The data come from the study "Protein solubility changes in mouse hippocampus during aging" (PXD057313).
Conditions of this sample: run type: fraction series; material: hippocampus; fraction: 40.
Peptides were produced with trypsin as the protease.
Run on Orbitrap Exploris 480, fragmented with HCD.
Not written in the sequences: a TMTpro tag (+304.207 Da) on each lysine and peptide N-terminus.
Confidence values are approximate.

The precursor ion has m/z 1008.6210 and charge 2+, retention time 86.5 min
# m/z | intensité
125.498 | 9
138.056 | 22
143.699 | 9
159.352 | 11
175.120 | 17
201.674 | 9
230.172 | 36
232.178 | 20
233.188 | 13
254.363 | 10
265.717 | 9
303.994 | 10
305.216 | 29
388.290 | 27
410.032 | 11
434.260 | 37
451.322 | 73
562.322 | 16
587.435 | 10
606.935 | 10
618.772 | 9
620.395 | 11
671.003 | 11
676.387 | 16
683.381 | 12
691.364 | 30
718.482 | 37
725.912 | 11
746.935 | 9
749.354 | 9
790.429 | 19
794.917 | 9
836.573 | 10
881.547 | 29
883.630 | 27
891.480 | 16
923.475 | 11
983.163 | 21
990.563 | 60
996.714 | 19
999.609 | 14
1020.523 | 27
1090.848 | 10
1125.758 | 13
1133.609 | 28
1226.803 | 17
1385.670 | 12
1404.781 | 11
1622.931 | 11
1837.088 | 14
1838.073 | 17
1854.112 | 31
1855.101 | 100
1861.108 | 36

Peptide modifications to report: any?
No, nothing to report.

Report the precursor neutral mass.
Taking the proton mass 1.00728 off the m/z and then multiplying by 2 gives 2015.227 Da.

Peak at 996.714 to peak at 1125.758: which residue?
Gap of 129.044 observed, consistent with residue mass 129.043 for glutamate (E).

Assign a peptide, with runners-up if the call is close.
EQEVTELKK
Confidence: almost certain

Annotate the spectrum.
305.216 cleaved tag, 434.260 b(1), 451.322 y(1), 562.322 b(2), 691.364 b(3), 790.429 b(4), 883.630 y(2), 891.480 b(5), 996.714 y(3), 999.609 prec-H2O^2, 1020.523 b(6), 1125.758 y(4), 1133.609 b(7), 1226.803 y(5)

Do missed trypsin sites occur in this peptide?
Count: 1. Location: after K8.

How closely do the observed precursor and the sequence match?
Taking 1008.6115 as the calculated m/z, the error equals +9.4 ppm.